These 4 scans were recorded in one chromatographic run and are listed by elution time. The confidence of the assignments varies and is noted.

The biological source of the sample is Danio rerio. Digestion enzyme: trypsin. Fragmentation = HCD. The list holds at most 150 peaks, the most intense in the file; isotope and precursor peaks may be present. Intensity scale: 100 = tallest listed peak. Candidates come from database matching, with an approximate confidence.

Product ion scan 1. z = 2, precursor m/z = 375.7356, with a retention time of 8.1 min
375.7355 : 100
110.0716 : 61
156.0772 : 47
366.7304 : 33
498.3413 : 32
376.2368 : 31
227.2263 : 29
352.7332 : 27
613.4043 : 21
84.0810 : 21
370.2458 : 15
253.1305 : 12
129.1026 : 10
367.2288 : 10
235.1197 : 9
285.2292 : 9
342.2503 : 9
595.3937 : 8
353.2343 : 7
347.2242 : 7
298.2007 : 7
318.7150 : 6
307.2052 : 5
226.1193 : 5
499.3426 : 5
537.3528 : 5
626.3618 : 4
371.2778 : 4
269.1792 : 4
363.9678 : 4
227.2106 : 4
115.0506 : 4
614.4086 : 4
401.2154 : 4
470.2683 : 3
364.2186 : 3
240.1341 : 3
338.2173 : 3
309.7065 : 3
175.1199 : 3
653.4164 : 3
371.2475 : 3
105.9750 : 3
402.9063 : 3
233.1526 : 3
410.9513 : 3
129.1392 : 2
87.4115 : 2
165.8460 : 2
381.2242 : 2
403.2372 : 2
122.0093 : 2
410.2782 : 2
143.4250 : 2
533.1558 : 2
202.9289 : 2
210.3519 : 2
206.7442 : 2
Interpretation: no reliable match

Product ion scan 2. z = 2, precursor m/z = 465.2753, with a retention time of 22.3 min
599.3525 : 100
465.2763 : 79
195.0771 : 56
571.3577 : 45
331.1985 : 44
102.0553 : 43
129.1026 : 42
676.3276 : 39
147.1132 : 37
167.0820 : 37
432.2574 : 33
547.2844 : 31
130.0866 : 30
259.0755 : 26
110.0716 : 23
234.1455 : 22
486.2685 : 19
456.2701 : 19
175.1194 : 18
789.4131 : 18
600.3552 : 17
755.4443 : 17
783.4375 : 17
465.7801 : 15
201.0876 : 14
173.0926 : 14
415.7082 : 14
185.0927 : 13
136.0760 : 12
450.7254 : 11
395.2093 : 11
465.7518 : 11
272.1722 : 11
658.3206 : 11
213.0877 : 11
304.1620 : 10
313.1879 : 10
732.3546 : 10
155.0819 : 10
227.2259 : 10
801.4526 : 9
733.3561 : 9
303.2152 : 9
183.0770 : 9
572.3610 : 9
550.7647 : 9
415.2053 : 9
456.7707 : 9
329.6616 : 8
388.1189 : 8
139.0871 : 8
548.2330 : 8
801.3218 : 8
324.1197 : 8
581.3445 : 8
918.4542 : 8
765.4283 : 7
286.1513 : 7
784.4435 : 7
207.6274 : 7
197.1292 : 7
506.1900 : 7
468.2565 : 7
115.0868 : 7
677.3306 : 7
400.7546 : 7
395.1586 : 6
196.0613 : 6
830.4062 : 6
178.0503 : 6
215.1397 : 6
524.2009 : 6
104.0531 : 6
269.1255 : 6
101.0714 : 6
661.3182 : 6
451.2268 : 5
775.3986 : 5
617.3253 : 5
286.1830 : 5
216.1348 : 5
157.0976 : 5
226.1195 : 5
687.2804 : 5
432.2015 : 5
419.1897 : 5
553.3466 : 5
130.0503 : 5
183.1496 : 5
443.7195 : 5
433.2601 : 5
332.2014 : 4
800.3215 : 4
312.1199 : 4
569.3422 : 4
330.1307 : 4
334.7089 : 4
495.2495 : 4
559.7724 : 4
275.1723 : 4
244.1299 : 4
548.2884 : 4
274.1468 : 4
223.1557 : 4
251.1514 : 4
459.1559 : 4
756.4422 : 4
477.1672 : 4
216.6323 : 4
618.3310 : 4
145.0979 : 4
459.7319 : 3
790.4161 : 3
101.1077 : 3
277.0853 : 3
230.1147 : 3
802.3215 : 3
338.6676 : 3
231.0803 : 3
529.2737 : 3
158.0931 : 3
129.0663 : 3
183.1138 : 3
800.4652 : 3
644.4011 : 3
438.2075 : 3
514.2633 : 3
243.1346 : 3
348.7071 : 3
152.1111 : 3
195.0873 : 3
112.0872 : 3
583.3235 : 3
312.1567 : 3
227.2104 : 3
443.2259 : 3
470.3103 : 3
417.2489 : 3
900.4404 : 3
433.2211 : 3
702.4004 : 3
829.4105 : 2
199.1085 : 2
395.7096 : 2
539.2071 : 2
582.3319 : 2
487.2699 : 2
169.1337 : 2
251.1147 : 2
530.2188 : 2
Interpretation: ERLSLPSK 0.95
Fragment assignments: 599.3525 (b5) | 465.2763 (prec 2+) | 571.3577 (a5) | 331.1985 (y3) | 102.0553 (a1) | 129.1026 (y1-H2O) | 147.1132 (y1) | 130.0866 (y1-NH3) | 234.1455 (y2) | 486.2685 (b4) | 456.2701 (prec-H2O 2+) | 600.3552 (b5 isotope) | 755.4443 (a7) | 783.4375 (b7) | 465.7801 (prec 2+ isotope) | 313.1879 (y3-H2O) | 572.3610 (a5 isotope) | 456.7707 (prec-H2O 2+ isotope) | 581.3445 (b5-H2O) | 765.4283 (b7-H2O) | 286.1513 (b2) | 784.4435 (b7 isotope) | 468.2565 (b4-H2O) | 400.7546 (y7 2+) | 269.1255 (b2-NH3) | 216.1348 (y2-H2O) | 332.2014 (y3 isotope) | 756.4422 (a7 isotope) | 101.1077 (imm K) | 644.4011 (y6) | 348.7071 (b6 2+) | 112.0872 (imm R-NH3) | 470.3103 (internal RLSL) | 582.3319 (b5-NH3) | 487.2699 (b4 isotope)
Likely co-fragmented peptide: EM[Oxidation]EAELEDERK, 3+, precursor 465.54. Ions: 277.0853 (b2) | 303.2152 (y2) | 432.2574 (y3) | 477.1672 (b4) | 547.2844 (y4) | 676.3276 (y5) | 789.4131 (y6) | 918.4542 (y7)

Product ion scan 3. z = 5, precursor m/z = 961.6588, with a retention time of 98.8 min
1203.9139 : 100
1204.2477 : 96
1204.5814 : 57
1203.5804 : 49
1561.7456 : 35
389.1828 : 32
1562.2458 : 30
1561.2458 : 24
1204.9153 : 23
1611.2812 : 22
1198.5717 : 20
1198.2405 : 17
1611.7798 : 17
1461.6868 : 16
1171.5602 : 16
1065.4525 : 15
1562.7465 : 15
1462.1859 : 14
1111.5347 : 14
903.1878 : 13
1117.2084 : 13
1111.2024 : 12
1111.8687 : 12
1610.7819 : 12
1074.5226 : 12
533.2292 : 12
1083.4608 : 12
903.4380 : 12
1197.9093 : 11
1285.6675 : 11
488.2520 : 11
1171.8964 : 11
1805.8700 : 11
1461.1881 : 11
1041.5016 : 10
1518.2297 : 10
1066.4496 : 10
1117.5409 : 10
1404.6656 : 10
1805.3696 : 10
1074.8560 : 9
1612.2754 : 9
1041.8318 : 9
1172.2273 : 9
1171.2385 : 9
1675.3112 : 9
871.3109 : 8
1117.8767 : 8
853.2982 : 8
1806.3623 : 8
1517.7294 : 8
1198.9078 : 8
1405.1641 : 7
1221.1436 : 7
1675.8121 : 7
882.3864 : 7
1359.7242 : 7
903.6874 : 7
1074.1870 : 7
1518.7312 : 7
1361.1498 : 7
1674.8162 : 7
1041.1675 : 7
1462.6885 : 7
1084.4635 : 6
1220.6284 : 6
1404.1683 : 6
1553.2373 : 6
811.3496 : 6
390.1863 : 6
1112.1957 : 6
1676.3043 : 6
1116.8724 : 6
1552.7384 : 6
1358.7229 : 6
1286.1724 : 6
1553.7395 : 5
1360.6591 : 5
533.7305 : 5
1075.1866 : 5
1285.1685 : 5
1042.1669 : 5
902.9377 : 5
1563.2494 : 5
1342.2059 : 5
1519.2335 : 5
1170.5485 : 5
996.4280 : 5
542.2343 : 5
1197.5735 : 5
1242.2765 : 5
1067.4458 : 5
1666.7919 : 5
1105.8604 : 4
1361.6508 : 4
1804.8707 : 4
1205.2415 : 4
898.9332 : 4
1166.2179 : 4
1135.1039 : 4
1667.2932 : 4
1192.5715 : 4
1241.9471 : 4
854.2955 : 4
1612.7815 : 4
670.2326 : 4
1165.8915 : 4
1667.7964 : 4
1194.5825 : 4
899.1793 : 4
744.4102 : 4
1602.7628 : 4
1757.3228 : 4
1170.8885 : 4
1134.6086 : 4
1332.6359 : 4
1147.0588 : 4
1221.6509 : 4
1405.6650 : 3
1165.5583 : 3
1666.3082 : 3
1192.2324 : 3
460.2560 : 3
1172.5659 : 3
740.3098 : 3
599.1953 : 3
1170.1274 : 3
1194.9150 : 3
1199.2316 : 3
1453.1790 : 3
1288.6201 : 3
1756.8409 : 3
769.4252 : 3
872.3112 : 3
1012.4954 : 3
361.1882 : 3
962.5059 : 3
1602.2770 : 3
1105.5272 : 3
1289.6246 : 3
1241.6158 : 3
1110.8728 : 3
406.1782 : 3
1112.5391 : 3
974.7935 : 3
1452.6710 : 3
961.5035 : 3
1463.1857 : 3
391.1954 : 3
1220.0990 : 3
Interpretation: unidentified

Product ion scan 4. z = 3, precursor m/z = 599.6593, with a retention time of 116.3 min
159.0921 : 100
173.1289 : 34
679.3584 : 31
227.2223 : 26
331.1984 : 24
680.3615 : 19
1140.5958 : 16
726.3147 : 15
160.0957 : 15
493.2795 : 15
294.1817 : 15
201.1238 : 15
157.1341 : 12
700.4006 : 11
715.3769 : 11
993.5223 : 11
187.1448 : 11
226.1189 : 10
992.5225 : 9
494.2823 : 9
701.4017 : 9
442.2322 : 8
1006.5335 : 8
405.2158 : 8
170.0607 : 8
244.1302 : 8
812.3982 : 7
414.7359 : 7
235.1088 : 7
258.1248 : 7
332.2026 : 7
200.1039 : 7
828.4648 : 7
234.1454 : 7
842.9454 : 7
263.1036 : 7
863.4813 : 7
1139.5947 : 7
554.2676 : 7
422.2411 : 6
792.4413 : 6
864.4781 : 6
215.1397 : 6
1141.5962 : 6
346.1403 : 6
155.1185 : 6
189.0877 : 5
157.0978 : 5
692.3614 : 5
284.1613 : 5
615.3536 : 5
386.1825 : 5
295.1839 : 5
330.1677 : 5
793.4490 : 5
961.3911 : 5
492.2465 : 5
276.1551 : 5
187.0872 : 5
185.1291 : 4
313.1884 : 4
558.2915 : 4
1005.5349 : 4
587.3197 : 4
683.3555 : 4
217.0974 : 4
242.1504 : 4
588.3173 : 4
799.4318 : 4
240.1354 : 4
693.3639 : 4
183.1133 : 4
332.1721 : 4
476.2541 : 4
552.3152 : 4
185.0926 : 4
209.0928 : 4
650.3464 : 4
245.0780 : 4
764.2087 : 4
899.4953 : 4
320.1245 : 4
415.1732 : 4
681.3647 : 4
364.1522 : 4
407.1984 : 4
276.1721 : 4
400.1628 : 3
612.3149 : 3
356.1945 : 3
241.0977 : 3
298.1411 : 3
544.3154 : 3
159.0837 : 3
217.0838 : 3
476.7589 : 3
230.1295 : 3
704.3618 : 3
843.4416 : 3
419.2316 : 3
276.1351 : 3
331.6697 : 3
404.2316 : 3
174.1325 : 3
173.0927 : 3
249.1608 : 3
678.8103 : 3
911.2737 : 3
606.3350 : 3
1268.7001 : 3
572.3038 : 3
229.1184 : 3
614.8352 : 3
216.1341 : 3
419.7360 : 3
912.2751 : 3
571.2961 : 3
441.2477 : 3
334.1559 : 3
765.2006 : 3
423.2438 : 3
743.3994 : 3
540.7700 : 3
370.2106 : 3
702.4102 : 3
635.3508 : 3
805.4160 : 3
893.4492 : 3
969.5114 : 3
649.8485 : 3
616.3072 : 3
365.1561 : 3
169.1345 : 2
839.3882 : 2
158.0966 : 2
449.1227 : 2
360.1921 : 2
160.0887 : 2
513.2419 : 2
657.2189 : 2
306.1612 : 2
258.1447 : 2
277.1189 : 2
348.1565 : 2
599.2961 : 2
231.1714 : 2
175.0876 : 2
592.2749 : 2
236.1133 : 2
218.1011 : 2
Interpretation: LSTLDKFEAIWAQFK 0.99
Fragment assignments: 159.0921 (imm W) | 173.1289 (a2) | 679.3584 (y5) | 680.3615 (y5 isotope) | 160.0957 (imm W isotope) | 493.2795 (y4) | 294.1817 (y2) | 201.1238 (b2) | 992.5225 (y8) | 494.2823 (y4 isotope) | 405.2158 (y3-NH3) | 863.4813 (y7) | 1139.5947 (y9) | 422.2411 (y3) | 792.4413 (y6) | 864.4781 (y7 isotope) | 284.1613 (b3-H2O) | 386.1825 (internal WAQ) | 295.1839 (y2 isotope) | 330.1677 (internal TLD) | 793.4490 (y6 isotope) | 1005.5349 (b9) | 183.1133 (b2-H2O) | 476.2541 (y4-NH3) | 681.3647 (y5 2nd isotope) | 276.1721 (y2-H2O) | 331.6697 (y5-NH3 2+) | 404.2316 (y3-H2O) | 174.1325 (a2 isotope) | 423.2438 (y3 isotope) | 743.3994 (b13-H2O 2+) | 348.1565 (internal FEA)